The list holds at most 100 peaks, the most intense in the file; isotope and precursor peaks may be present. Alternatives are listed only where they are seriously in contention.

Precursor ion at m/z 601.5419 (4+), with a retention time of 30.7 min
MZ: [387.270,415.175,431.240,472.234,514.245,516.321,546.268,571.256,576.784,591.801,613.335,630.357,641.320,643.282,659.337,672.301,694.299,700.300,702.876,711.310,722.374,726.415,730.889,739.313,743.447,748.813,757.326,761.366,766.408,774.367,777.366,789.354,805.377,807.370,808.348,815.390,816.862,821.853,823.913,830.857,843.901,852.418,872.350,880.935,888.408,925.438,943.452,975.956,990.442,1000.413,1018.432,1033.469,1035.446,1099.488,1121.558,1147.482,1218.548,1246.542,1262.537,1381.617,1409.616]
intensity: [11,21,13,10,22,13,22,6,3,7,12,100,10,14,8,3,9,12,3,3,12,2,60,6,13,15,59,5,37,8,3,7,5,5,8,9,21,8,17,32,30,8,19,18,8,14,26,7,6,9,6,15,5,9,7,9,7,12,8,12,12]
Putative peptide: NHYVEGGDAGNRENFINELVR (secure)
Modifications: none
Chemical formula: C102H155N33O35
Calculated monoisotopic mass: 2402.1363 Da
Mass error: +0.9 ppm
Share of listed intensity explained: 63%
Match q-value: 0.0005
Ions assigned: 387.270 y3 +LVR, 516.321 y4 +E, 630.357 y5 +N, 743.447 y6 +I, 730.889 y12 2+, 766.408 y13 2+ +A, 823.913 y14 2+ +D, 852.418 y15 2+ +G, 880.935 y16 2+ +G, 415.175 b3 +NHY, 514.245 b4 +V, 643.282 b5 +E, 700.300 b6 +G, 757.326 b7 +G, 872.350 b8 +D, 1000.413 b10 +AG, 830.857 b15 2+, 613.335 y5-NH3, 726.415 y6-NH3, 722.374 y12-NH3 2+, 815.390 y14-NH3 2+, 843.901 y15-NH3 2+, 739.313 b7-H2O, 748.813 b14-NH3 2+, 821.853 b15-H2O 2+

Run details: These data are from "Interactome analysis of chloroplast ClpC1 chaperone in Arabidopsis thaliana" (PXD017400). organism=Arabidopsis thaliana. Experimental condition: material: rosette leaf, StrepTactin affinity eluate. Digestion: trypsin. The peptides were measured on Q Exactive.